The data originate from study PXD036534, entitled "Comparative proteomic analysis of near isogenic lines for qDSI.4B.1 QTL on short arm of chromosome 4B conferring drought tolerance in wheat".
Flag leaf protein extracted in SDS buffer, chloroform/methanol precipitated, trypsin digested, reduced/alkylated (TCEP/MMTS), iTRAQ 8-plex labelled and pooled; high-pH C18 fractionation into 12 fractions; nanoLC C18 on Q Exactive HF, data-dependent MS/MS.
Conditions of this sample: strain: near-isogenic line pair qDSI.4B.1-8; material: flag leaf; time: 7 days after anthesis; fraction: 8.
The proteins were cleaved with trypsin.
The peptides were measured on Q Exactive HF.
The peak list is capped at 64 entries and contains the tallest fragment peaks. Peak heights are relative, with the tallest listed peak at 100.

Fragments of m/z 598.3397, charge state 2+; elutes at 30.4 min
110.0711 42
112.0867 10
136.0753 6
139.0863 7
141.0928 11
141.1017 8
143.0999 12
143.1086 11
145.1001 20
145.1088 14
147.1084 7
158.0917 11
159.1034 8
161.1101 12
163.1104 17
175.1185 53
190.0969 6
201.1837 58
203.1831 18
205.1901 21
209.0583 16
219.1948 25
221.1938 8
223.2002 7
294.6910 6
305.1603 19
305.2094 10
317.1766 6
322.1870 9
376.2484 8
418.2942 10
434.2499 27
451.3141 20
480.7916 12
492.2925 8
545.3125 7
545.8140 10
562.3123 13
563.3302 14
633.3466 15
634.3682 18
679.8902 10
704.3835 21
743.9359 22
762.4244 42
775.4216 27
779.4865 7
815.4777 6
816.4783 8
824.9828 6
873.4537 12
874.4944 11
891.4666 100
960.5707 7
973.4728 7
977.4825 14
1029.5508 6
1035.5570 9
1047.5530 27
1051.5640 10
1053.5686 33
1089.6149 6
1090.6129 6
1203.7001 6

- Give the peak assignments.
  175.1185 is y1+ | 322.1870 is y2+ | 492.2925 is y4+ | 563.3302 is y5+ | 634.3682 is y6+ | 762.4244 is y7+ | 434.2499 is b1+ | 562.3123 is b2+ | 633.3466 is b3+ | 704.3835 is b4+ | 775.4216 is b5+ | 874.4944 is b6+ | 158.0917 is y1-NH3+ | 305.1603 is y2-NH3+ | 112.0867 is immonium R-NH3 | 305.2094 is whole tag

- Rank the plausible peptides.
  [+304.2054]-EQAAAVFR
P(correct): 0.99
Alternative assignments: none

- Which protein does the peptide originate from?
  Cupin type-1 domain-containing protein (LOC123113028, A0A3B6LS14), residues 167 to 174 (other genes whose proteins hold it: 1).

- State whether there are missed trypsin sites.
  None present.

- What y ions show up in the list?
  y1, y2, y4, y5, y6 and y7.